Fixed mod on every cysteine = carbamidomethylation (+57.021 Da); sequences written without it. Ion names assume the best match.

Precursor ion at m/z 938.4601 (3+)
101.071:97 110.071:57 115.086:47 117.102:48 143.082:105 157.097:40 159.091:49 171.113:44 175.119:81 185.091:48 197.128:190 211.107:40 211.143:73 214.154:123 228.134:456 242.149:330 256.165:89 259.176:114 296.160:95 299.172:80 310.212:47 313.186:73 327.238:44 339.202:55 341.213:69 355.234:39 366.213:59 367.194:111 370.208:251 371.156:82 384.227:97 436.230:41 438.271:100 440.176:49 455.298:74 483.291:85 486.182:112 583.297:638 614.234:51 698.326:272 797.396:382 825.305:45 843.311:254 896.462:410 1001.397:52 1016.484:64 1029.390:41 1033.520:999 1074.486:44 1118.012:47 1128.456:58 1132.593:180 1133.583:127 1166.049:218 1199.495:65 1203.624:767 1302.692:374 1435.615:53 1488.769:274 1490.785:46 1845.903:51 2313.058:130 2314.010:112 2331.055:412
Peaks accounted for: y1 +R at 175.119; y3 +FN at 436.230; y4 +F at 583.297; y5 +D at 698.326; y6 +V at 797.396; y7 +V at 896.462; y8 +H at 1033.520; y9 +V at 1132.593; y10 +A at 1203.624; y11 +V at 1302.692; y12 +W at 1488.769; y15 +QND at 1845.903; y20 at 2331.055; y20++ at 1166.049; b2 +AA at 143.082; b3 +V at 242.149; b4 +Q at 370.208; b5 +L at 483.291; y8-NH3 at 1016.484; y20-H2O at 2313.058; a2 at 115.086; a3 at 214.154; a5 at 455.298; PS-CO internal at 157.097; AV internal at 171.113; PS internal at 185.091; LP internal at 211.143; VQ internal at 228.134; AVQ internal at 299.172; QLP internal at 339.202; PSGE internal at 371.156; VQLP internal at 438.271; PSGED internal at 486.182; Q immonium at 101.071; H immonium at 110.071; W immonium at 159.091
Best hit: AAVQLPSGEDQNDWVAVHVVDFFNR (near certain, 99%)
PTMs: none
Theoretical neutral mass: 2812.3569 Da
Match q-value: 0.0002
Measured neutral mass: 2812.358 Da

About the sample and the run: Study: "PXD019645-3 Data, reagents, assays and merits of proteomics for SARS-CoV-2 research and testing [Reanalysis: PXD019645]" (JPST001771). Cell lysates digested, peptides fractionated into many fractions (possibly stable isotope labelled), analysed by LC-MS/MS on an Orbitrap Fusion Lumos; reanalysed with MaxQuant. The proteins were cleaved with trypsin. The instrument used was Orbitrap Fusion Lumos.